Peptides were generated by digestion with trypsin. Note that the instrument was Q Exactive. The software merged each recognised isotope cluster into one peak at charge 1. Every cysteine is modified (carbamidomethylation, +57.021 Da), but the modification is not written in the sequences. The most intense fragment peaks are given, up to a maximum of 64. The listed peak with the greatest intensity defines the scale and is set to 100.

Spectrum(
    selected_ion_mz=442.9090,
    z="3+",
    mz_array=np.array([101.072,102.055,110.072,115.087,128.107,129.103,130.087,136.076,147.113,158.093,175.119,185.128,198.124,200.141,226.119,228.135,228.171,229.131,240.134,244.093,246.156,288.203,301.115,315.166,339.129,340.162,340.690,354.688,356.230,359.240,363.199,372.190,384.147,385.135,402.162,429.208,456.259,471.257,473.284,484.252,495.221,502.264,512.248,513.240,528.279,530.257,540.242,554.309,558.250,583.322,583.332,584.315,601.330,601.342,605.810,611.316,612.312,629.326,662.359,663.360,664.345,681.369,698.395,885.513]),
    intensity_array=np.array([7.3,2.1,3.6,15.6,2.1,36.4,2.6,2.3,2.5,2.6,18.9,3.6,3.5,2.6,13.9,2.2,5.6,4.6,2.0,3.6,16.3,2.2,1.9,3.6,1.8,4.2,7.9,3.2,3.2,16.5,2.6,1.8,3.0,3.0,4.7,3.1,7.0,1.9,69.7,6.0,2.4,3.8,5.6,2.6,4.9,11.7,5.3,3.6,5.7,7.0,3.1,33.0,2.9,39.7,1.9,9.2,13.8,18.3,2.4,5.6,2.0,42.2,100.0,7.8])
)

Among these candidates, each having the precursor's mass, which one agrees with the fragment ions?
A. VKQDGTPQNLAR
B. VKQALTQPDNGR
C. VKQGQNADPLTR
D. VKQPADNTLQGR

A, VKQDGTPQNLAR. Matching b and y ions: 12 for A, 3 for B, 4 for C and 4 for D.

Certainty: confident, 98%
Identified fragments: Imm-Q (101.072) | y1-NH3+ (158.093) | y1+ (175.119) | internal-LA (185.128) | internal-PQ-CO (198.124) | internal-NL-CO (200.141) | internal-PQ (226.119) | internal-NL (228.135) | b2+ (228.171) | y2-NH3+ (229.131) | internal-QD (244.093) | y2+ (246.156) | internal-QDG (301.115) | b6++ (315.166) | internal-PQN (340.162) | b7-H2O++ (354.688) | b3+ (356.230) | y3+ (359.240) | internal-KQD (372.190) | internal-QDGT (402.162) | internal-KQDG (429.208) | y4-NH3+ (456.259) | b4+ (471.257) | y4+ (473.284) | b5+ (528.279) | y5-NH3+ (584.315) | a6+ (601.330) | y5+ (601.342) | y11-NH3++ (605.810) | b6-H2O+ (611.316) | b6+ (629.326) | y6-NH3+ (681.369) | y6+ (698.395)